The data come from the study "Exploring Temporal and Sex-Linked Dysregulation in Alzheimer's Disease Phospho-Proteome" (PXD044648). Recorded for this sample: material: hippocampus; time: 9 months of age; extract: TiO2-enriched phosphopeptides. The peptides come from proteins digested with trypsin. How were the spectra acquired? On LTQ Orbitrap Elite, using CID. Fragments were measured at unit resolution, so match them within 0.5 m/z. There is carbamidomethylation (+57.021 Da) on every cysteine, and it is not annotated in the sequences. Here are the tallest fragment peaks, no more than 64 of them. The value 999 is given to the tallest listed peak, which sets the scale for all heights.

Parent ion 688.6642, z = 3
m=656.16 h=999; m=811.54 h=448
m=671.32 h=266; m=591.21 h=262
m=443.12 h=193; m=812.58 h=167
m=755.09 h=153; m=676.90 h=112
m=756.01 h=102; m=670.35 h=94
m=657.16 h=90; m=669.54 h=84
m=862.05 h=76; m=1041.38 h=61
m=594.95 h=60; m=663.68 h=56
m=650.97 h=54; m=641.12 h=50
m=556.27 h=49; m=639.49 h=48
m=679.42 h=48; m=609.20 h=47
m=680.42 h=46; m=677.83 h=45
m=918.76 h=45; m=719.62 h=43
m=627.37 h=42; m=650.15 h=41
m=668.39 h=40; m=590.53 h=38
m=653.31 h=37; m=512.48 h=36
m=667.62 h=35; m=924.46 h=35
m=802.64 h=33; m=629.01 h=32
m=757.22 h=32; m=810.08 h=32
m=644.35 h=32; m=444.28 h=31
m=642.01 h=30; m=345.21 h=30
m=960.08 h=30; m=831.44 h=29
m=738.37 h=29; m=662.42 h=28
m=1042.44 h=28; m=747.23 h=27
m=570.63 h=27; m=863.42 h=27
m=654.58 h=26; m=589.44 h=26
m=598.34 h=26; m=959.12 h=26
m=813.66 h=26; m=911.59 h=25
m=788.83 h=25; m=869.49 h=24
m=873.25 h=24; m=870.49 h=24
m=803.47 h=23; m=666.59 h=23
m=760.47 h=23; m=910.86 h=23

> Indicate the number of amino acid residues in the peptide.
A total of 18 residues.

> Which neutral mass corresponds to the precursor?
Computed: 2062.971 Da. Method: (m/z − 1.00728) × 3.

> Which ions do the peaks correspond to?
443.12 is y3, 556.27 is y4, 627.37 is y5, 1041.38 is y9, 924.46 is b8, 755.09 is b14++, 811.54 is b15++, 345.21 is y3-H3PO4, 656.16 is parent-H3PO4+++, 444.28 is y3 isotope

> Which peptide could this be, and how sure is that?
VELPLEDQVGDLEALS(+79.97)EK (secure, 99%)

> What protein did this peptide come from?
A-kinase anchor protein 12 (Akap12, Q9WTQ5), residues 356 to 373.

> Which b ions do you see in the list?
b8, b14 and b15.

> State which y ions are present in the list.
y3, y4, y5 and y9.